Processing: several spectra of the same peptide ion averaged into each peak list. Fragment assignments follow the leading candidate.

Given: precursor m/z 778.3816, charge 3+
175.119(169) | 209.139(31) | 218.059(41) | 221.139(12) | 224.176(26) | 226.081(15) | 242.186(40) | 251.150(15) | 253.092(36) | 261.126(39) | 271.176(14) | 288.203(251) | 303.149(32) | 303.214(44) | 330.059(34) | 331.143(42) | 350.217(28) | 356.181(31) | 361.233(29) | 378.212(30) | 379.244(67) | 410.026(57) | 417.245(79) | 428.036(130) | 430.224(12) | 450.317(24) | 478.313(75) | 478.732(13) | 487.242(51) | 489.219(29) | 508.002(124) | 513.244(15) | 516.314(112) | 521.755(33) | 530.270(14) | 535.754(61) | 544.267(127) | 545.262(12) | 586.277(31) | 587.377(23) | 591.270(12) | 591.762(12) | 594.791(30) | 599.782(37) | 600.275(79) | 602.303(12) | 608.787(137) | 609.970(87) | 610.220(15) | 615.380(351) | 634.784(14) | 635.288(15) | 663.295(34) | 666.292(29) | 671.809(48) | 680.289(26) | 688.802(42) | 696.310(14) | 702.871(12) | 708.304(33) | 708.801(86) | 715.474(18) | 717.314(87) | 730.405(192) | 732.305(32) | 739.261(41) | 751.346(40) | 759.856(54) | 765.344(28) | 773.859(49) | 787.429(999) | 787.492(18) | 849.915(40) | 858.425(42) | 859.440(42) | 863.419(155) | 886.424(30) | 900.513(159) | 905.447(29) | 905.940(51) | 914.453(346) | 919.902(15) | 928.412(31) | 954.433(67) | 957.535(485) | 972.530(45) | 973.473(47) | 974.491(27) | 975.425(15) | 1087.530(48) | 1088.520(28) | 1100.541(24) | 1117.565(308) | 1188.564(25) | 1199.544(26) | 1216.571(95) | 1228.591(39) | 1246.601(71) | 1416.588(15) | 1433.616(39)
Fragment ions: y(1) at 175.119, y(2) at 288.203, y(3) at 417.245, y(4) at 516.314, y(7) at 787.429, y(8) at 900.513, y(9) at 957.535, y(10) at 1117.565, y(11) at 1246.601, y(16)++ at 928.412, b(2) at 242.186, b(3) at 379.244, b(4) at 478.313, b(6) at 730.405, b(7) at 859.440, b(7)++ at 430.224, b(8)++ at 487.242, b(9) at 1087.530, b(9)++ at 544.267, b(10) at 1216.571, b(10)++ at 608.787, b(11)++ at 688.802, b(12) at 1433.616, b(12)++ at 717.314, b(13)++ at 773.859, y(2)-NH3 at 271.176, y(10)-NH3 at 1100.541, y(11)-H2O at 1228.591, y(16)-NH3++ at 919.902, b(2)-H2O at 224.176, b(3)-H2O at 361.233, b(8)-NH3++ at 478.732, b(9)-NH3++ at 535.754, b(10)-NH3 at 1199.544, b(10)-H2O++ at 599.782, b(10)-NH3++ at 600.275, b(11)-NH3++ at 680.289, b(12)-NH3 at 1416.588, b(12)-H2O++ at 708.304, b(12)-NH3++ at 708.801, b(13)-NH3++ at 765.344, a(4) at 450.317, a(10) at 1188.564, int(C[+57.0215]G) at 218.059, int(LH) at 251.150, int(HD) at 253.092, int(C[+57.0215]GI) at 331.143, int(LHV) at 350.217, int(HVHD) at 489.219, b(9) 13C at 1088.520
Candidates, best first:
  KLHVHDENNEC[+57.0215]GIGDVVEIR	very strong, 99%
Formula: C97H157N31O34S
Calculated monoisotopic mass: 2332.1230 Da
Bonds covered: 15 of 19
Taxon: Escherichia coli
Residues whose order the peaks leave open: K1-L2, H5-D6, G14-V16

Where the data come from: Derived from Escherichia coli. Precursors were fragmented using HCD.